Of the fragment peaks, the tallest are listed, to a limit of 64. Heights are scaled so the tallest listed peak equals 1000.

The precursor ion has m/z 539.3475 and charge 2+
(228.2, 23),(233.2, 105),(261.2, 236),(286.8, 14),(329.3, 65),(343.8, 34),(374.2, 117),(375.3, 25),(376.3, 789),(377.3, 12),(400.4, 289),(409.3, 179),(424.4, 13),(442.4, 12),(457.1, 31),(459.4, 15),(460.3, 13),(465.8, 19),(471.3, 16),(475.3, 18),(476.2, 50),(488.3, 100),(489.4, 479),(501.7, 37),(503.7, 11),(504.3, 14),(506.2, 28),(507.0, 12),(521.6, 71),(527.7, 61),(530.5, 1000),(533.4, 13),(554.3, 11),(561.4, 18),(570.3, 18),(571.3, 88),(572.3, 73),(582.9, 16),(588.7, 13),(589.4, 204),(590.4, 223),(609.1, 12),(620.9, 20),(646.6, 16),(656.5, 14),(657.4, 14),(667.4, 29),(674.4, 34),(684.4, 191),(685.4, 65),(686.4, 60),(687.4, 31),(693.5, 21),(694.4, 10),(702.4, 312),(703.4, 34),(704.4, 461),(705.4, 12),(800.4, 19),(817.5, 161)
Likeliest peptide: FLINTLK[+229.1629] - 90%; FLINTIK[+229.1629] - 10%
PTMs: a TMT 6/10/11-plex tag on K7
Molecular formula: C49[13C]4H89N10[15N]O12
Observed mass: 1076.680 Da
Fragment matches under the best match: parent-18(2+) at 530.5, y1 at 376.3, y2 at 489.4, y4 at 704.4, b6 at 702.4, y5-18(2+) at 400.4, b2 at 261.2, y3 at 590.4, b5 at 589.4, b6-18 at 684.4, y5(2+) at 409.3, y5 at 817.5, b3 at 374.2, a2 at 233.2, b4 at 488.3, b5-18 at 571.3, b6 isotope at 703.4, b3 isotope at 375.3, y4 isotope at 705.4, y1 isotope at 377.3

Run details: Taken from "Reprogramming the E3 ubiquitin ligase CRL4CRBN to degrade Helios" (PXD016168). Organism: Homo sapiens. Sample details: run type: fraction series; strain: Jurkat; material: cells; health: T-cell acute lymphoblastic leukemia cell line; time: 4 hours; tmt channels: vehicle (DMSO) x3, ALV1 1 µM, ALV2 1 µM; fraction: 1. The peptides come from proteins digested with trypsin. The mass spectrometer used was Orbitrap Fusion Lumos, with CID as the fragmentation method. Expect fragment mass errors of up to 0.5 m/z.